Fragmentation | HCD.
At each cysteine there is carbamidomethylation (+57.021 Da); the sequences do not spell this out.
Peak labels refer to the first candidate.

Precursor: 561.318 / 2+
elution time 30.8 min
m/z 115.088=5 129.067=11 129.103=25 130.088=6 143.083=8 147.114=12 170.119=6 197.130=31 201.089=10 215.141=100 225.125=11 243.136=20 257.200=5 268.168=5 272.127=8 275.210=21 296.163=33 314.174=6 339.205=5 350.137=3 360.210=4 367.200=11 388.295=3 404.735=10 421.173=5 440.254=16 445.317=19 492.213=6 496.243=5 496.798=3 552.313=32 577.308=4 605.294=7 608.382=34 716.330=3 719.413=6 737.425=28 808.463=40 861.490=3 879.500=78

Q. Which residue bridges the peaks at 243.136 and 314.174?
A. The spacing comes out at 71.038. That corresponds to alanine (A), residue mass 71.037.

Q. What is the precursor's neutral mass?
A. 1120.621 Da, calculated as (m/z − 1.00728) × 2.

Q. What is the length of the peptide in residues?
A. Residue count: 10.

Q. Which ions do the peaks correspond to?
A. y1 +K at 147.11, y2 +K at 275.21, y3 +I at 388.30, y4 +G at 445.32, y5 +Y at 608.38, y6 +E at 737.43, y7 +A at 808.46, y7++ at 404.74, y8 +A at 879.50, y8++ at 440.25, y9++ +I at 496.80, b2 +EI at 243.14, b3 +A at 314.17, y1-H2O at 129.10, y1-NH3 at 130.09, y2-H2O at 257.20, y6-H2O at 719.41, y6-H2O++ at 360.21, y8-H2O at 861.49, b2-H2O at 225.13, b3-H2O at 296.16, b4-H2O at 367.20, b5-H2O at 496.24, b7-H2O at 716.33, a2 at 215.14, p-H2O++ at 552.31, internal AA-CO at 115.09, internal AA at 143.08, internal AE at 201.09, internal AAE at 272.13, internal EYG at 350.14, internal AEYG at 421.17

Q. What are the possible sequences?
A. {"EIAAEYGIKK": "very strong"}

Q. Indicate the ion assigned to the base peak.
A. What appears at m/z 215.141 is a2, namely the first 2 residues (EI), charge 1+, minus CO.

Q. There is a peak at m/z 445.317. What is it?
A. The ion y4 gives the peak at m/z 445.317; it corresponds to the last 4 residues (GIKK), charge 1+.

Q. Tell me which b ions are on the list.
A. b2 and b3.

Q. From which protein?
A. Tigger transposable element-derived protein 4 (TIGD4, Q8IY51), residues 41 to 50.